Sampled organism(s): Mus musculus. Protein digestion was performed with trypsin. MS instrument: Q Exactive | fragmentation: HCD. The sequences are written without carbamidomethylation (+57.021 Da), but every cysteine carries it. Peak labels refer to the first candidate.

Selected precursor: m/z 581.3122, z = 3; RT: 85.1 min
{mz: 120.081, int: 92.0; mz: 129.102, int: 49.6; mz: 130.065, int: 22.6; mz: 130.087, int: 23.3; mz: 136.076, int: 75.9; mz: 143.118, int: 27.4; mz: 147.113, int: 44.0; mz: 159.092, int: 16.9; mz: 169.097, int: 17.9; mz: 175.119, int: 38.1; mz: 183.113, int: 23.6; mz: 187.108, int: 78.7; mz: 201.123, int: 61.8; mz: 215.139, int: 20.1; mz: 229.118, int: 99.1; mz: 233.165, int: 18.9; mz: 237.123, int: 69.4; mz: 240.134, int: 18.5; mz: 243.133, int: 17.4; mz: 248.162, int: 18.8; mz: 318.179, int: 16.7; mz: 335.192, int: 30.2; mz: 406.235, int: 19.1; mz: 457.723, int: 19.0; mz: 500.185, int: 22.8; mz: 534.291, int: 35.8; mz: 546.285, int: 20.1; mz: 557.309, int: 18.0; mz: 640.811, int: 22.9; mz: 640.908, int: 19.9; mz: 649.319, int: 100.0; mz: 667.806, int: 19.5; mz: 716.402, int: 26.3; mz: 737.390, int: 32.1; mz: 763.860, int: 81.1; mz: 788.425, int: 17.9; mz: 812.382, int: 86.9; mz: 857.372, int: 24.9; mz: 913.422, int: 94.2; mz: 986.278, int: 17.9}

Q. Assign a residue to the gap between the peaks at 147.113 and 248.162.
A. gap=101.049; residue=threonine (T); residue mass=101.048

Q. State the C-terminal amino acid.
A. Residue: lysine (K).

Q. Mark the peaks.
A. 147.113 [y1]; 248.162 [y2]; 335.192 [y3]; 406.235 [y4]; 534.291 [y5]; 649.319 [y6]; 812.382 [y7]; 913.422 [y8]; 229.118 [b2]; 546.285 [b5]; 716.402 [b7]; 129.102 [y1-H2O]; 130.087 [y1-NH3]; 159.092 [y3-H2O++]; 201.123 [a2]; 215.139 [IT internal]; 243.133 [EL internal]; 120.081 [imm F]; 136.076 [imm Y]

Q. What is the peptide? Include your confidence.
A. VELFGLGITYDQASTK [almost certain, 99%]

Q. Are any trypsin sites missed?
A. The peptide contains none.

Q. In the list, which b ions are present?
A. b2, b5 and b7.

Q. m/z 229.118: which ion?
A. The signal at m/z 229.118 corresponds to b2, namely the first 2 residues (VE), charge 1+.